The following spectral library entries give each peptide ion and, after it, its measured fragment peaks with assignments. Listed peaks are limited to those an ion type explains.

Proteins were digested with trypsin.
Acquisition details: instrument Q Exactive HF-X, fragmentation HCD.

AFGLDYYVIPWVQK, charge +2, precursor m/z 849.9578
Mz=120.083 | int=16 | id=Imm-F
Mz=129.104 | int=2 | id=y1-H2O
Mz=136.078 | int=6 | id=Imm-Y
Mz=143.120 | int=4 | id=internal GL-CO
Mz=147.115 | int=4 | id=y1
Mz=171.115 | int=4 | id=internal GL
Mz=191.120 | int=28 | id=a2
Mz=205.100 | int=2 | id=internal FG
Mz=219.116 | int=22 | id=b2
Mz=228.138 | int=3 | id=internal VQ
Mz=251.106 | int=2 | id=internal DY-CO
Mz=256.148 | int=3 | id=internal PW-CO
Mz=257.164 | int=5 | id=y2-H2O
Mz=258.147 | int=8 | id=y2-NH3
Mz=275.175 | int=11 | id=y2
Mz=276.138 | int=45 | id=b3
Mz=279.102 | int=3 | id=internal DY
Mz=284.143 | int=10 | id=internal PW
Mz=286.143 | int=9 | id=internal GLD
Mz=299.143 | int=2 | id=internal YY-CO
Mz=318.186 | int=2 | id=internal FGL
Mz=327.137 | int=3 | id=internal YY
Mz=361.228 | int=11 | id=a4
Mz=374.244 | int=13 | id=y3
Mz=383.213 | int=13 | id=internal PWV
Mz=389.224 | int=3 | id=b4
Mz=426.208 | int=4 | id=internal YYV
Mz=433.214 | int=9 | id=internal FGLD
Mz=442.166 | int=6 | id=internal DYY
Mz=449.207 | int=2 | id=internal GLDY
Mz=486.240 | int=4 | id=b5-H2O
Mz=496.299 | int=2 | id=internal VIPW
Mz=504.251 | int=7 | id=b5
Mz=511.273 | int=9 | id=internal PWVQ
Mz=541.236 | int=6 | id=internal DYYV
Mz=560.326 | int=5 | id=y4
Mz=640.355 | int=3 | id=y5-NH3
Mz=649.305 | int=2 | id=b6-H2O
Mz=657.380 | int=100 | id=y5
Mz=667.315 | int=5 | id=b6
Mz=770.466 | int=26 | id=y6
Mz=830.386 | int=3 | id=b7
Mz=869.536 | int=20 | id=y7
Mz=929.454 | int=3 | id=b8
Mz=1032.602 | int=20 | id=y8
Mz=1195.666 | int=10 | id=y9
Mz=1310.695 | int=12 | id=y10
Mz=1480.811 | int=3 | id=y12
Confidence in the match: near certain, 99%